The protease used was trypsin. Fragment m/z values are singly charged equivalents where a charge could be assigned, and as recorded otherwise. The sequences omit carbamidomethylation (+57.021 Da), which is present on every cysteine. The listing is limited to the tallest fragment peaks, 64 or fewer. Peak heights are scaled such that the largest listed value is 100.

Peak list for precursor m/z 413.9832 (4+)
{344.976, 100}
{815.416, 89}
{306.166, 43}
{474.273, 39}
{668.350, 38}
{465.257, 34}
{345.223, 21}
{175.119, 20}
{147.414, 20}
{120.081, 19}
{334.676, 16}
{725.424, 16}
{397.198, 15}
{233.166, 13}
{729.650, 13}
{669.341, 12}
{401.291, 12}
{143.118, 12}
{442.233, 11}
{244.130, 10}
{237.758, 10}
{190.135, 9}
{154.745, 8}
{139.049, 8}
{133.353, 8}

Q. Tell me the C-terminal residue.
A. Arginine (R)

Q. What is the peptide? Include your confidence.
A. DKTPLGILFGHEIGR (99%)

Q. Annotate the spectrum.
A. 815.416 = y7, 306.166 = y5++, 474.273 = y4, 668.350 = y6, 345.223 = y3, 175.119 = y1, 120.081 = immonium F, 334.676 = y6++, 725.424 = b7, 442.233 = b4, 244.130 = b2

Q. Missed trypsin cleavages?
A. 1, after K2.

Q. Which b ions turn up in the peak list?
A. b2, b4 and b7.

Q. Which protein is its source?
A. Apoptosis-inducing factor 3-like isoform X1 (LOC113503050, A0A7E5WIY0, Trichoplusia ni), residues 373 to 387.